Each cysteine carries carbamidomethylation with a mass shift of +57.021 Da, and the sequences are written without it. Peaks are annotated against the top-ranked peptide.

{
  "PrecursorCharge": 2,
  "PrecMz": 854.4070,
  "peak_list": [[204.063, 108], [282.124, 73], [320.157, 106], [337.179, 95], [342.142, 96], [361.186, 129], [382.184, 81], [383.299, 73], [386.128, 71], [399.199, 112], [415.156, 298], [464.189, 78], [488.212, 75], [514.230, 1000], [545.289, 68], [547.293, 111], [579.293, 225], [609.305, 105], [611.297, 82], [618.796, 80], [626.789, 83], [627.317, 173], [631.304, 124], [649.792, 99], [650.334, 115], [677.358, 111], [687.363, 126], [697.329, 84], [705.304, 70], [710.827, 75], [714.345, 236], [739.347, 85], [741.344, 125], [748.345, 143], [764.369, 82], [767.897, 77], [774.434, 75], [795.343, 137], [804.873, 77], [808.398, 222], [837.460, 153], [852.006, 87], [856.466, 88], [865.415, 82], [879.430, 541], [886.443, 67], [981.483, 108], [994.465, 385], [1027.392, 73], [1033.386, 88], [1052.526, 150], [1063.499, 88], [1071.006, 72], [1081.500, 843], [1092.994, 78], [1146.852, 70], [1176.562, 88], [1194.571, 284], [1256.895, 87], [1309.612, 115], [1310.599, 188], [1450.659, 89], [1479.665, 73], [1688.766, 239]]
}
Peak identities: 579.293 = y4+; 879.430 = y7+ +SNV; 994.465 = y8+ +D; 1081.500 = y9+ +S; 1194.571 = y10+ +I; 1309.612 = y11+ +D; 748.345 = y12++ +W; 399.199 = b3+ +[+26.0157]-VSW; 514.230 = b4+ +D; 627.317 = b5+ +I; 714.345 = b6+ +S; 1063.499 = y9-H2O+; 1176.562 = y10-H2O+; 739.347 = y12-H2O++; 609.305 = b5-H2O+
Rank 1: [+26.0157]-VSWDISDSNVEQFR (confidence 85%)
Modifications: an acetaldehyde adduct on the N-terminus
Calculated mass: 1706.7900 Da
Precursor mass error: +5.5 ppm
Source protein: Collagen alpha-1(XIV) chain (Col14a1, Q80X19)
Protein's organism: Mus musculus
Neutral mass: 1706.799 Da
Residues the ladder does not order: V1-S2, S8-V10, E11-R14

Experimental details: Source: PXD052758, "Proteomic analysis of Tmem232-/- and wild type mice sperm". Material from Mus musculus was analysed. Conditions of this sample: material: sperm from caudal epididymis; time: 8 weeks old; multiplexed genotypes: Tmem232 knockout and wild type. Peptides were produced with trypsin as the protease. Acquired on timsTOF Pro. These are deconvoluted peaks, so an ion of higher charge, the precursor included, can appear at its 1+ m/z.